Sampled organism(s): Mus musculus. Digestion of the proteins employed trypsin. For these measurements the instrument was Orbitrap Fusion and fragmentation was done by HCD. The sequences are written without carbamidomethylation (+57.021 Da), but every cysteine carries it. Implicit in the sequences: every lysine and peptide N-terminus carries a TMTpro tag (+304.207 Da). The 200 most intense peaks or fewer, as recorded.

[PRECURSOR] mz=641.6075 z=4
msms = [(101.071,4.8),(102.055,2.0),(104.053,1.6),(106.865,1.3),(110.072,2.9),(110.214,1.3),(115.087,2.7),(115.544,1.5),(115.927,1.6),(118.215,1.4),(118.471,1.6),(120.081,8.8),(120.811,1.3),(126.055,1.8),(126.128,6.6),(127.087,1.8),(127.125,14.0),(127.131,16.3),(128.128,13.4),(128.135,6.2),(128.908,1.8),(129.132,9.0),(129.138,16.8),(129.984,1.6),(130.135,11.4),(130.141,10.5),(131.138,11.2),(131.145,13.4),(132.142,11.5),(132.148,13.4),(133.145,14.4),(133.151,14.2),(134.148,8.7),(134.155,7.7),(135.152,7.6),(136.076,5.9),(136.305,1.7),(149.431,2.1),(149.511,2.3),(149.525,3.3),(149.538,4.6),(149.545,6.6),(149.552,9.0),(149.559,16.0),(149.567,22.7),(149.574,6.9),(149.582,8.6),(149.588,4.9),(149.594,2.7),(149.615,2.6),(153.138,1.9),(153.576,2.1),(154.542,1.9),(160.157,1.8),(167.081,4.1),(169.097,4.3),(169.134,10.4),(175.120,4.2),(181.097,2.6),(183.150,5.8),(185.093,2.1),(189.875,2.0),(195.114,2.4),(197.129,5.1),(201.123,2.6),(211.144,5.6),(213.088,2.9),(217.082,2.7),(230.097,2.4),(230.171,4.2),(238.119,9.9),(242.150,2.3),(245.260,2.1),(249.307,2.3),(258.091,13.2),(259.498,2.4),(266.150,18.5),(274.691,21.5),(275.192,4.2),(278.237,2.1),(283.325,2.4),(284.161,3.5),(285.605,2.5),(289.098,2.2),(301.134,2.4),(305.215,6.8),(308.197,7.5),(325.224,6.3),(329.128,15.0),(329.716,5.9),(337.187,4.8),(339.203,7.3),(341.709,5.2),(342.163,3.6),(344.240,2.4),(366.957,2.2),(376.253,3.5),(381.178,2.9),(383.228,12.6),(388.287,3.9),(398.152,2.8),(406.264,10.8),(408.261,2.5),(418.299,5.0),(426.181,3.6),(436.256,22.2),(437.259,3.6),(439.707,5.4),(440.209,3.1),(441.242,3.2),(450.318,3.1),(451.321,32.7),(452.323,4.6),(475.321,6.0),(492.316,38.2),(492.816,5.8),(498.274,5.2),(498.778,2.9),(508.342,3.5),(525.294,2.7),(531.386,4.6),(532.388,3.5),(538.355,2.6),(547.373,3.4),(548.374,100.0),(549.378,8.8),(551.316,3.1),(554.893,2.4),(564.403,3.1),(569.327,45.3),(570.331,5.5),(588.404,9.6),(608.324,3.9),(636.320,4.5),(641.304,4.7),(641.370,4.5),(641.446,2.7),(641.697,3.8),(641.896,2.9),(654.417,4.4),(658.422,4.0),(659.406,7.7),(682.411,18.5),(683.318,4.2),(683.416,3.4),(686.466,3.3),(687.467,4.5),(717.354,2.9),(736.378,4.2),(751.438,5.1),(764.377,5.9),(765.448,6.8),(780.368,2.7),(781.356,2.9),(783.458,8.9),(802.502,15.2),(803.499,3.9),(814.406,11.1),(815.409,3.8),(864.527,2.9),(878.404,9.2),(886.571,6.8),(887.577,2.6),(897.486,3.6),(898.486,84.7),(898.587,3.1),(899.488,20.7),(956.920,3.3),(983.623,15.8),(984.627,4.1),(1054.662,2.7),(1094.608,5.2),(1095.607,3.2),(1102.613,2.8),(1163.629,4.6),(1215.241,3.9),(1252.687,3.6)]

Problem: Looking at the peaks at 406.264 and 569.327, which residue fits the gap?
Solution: Delta = 163.063; match: tyrosine (Y) (residue mass 163.063).

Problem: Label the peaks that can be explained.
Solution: y1 +K at 451.321; y2 +P at 548.374; y2²⁺ at 274.691; y5 +PLQ at 886.571; y6 +P at 983.623; y6²⁺ at 492.316; y7 +A at 1054.662; b1 +T at 406.264; b2 +Y at 569.327; b3 +I at 682.411; b4 +T at 783.458; b5 +D at 898.486; b7 +PV at 1094.608; b9 +SA at 1252.687; y3-H2O at 658.422; y3-NH3 at 659.406; b2-H2O at 551.316; b4-H2O at 765.448; b8-H2O at 1163.629; a3 at 654.417; int. AP at 169.097; int. PV-CO at 169.134; int. PL-CO at 183.150; int. DP-CO at 185.093; int. PP at 195.114; int. PV at 197.129; int. PL at 211.144; int. DP at 213.088; int. TD at 217.082; int. PC-CO at 230.097; int. LQ at 242.150; int. PC at 258.091; int. APP at 266.150; int. PVS at 284.161; int. PPL at 308.197; int. APC at 329.128; int. PLQ at 339.203; int. PCAP at 426.181; int. PPLQ at 436.256; int. PCAPPL at 636.320; imm(Q) at 101.071; imm(Y) at 136.076; cleaved tag at 305.215; reporter ion at 126.128; reporter ion at 127.125; reporter ion at 127.131; reporter ion at 128.128; reporter ion at 128.135; reporter ion at 129.132; reporter ion at 129.138; reporter ion at 130.135; reporter ion at 130.141; reporter ion at 131.138; reporter ion at 131.145; reporter ion at 132.142; reporter ion at 132.148; reporter ion at 133.145; reporter ion at 133.151; reporter ion at 134.148; reporter ion at 134.155; reporter ion at 135.152; y2²⁺ M+1 at 275.192; int. PPLQ M+1 at 437.259; y1 M+1 at 452.323; y6²⁺ M+1 at 492.816; y2 M+1 at 549.378; b2 M+1 at 570.331; b3 M+1 at 683.416; y5 M+1 at 887.577; b5 M+1 at 899.488; y6 M+1 at 984.627; b7 M+1 at 1095.607

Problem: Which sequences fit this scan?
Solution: {"TYITDPVSAPCAPPLQPK": "very high"}

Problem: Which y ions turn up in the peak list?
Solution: y1, y2, y5, y6 and y7.